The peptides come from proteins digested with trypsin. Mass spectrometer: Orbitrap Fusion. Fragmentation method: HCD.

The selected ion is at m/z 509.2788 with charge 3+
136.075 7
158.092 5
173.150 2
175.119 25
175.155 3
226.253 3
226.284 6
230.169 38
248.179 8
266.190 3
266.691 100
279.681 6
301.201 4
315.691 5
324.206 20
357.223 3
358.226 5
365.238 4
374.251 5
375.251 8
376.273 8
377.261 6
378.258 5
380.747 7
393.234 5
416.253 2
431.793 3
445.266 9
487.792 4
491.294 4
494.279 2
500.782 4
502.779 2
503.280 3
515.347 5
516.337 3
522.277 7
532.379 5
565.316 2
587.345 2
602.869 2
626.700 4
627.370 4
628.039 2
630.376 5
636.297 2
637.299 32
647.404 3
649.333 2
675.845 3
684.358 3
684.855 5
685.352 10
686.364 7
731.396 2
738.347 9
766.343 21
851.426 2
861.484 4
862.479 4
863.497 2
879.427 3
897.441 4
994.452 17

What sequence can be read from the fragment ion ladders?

With a charge of 3+, the precursor at m/z 509.2788 amounts to 1524.815 Da as a neutral molecule.

Starting from water plus a proton (19.018), the y series reads from the C-terminus:
y1 175.119: +156.101 = R
y2 532.379: +357.260 = K(+229.16)
y3 647.404: +115.025 = tentatively D
Gap from the last y ion to MH+: 878.42 = residues left unassigned

The b ions, taken from the N-terminus, build up from a proton (1.007):
b1 393.234: +392.227 = Y with the terminal +229.16
b2 522.277: +129.043 = E
b3 637.299: +115.022 = D
b4 766.343: +129.044 = E
b5 879.427: +113.084 = L/I
b6 994.452: +115.025 = tentatively D
Delta (MH+ - H2O - last b): 513.36 = a mass that would fit K(+229.16) + R

Reading, N- to C-terminus: [+229.1629]-YEDEL[115.025]K[+229.1629]R (unresolved stretches are given as masses). I and L are not distinguished.

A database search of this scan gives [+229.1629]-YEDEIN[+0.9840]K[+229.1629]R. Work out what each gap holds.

Gap 115.025 -> N[+0.9840] (115.027)
Total: 1524.819 Da calculated, 1524.815 Da from the precursor.

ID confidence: confident
Annotation: 136.075 imm(Y) | 158.092 y1-NH3 | 175.119 y1 | 230.169 tag ion | 266.691 y2++ | 315.691 y3-NH3++ | 324.206 y3++ | 365.238 a1 | 380.747 y4++ | 393.234 b1 | 445.266 y5++ | 494.279 a2 | 502.779 y6++ | 503.280 precursor-H2O+++ | 515.347 y2-NH3 | 522.277 b2 | 532.379 y2 | 630.376 y3-NH3 | 637.299 b3 | 647.404 y3 | 738.347 a4 | 766.343 b4 | 879.427 b5 | 994.452 b6